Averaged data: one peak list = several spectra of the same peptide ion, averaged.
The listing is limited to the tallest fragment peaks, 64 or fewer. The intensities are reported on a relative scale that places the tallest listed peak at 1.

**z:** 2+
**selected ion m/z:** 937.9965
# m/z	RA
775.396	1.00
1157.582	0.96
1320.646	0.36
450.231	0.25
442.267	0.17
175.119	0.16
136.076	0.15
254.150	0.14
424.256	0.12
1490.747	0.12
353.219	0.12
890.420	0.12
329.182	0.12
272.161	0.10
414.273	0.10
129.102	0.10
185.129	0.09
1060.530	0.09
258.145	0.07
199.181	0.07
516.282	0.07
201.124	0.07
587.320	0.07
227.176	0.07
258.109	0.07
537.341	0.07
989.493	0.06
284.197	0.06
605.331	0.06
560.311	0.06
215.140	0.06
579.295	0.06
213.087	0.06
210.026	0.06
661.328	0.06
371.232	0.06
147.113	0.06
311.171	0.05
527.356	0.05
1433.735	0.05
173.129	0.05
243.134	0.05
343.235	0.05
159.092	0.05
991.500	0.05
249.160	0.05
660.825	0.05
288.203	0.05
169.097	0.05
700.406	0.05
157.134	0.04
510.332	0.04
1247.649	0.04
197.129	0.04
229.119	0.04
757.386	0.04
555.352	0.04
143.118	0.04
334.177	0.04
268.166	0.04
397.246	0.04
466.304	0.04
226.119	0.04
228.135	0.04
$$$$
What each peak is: 175.119 y1 +R; 450.231 y4 +STS; 775.396 y7 +PLD; 890.420 y8 +D; 989.493 y9 +V; 1060.530 y10 +A; 1157.582 y11 +P; 579.295 y11(2+); 1320.646 y12 +Y; 660.825 y12(2+); 1433.735 y13 +I; 1490.747 y14 +G; 185.129 b2 +IA; 272.161 b3 +S; 442.267 b5 +LG; 555.352 b6 +I; 757.386 y7-H2O; 254.150 b3-H2O; 424.256 b5-H2O; 537.341 b6-H2O; 700.406 b7-H2O; 157.134 a2; 414.273 a5; 527.356 a6; 169.097 PA internal; 173.129 SL-CO internal; 201.124 SL internal; 213.087 DP internal; 229.119 LD internal; 258.145 SLG internal; 268.166 PAV internal; 284.197 LGI internal; 329.182 ASLG internal; 334.177 GIY internal; 371.232 SLGI internal; 136.076 Y immonium; 661.328 y12(2+) iso1
Top candidate: IASLGIYPAVDPLDSTSR (99%)
Modifications: none
Elemental formula: C83H135N21O28
Calculated mass: 1873.9785 Da
Cleavages seen: 12 of 17
Order taken from the database: I1-A2, P12-D14, S15-S17

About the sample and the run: Origin (species): Escherichia coli. Fragmented by HCD.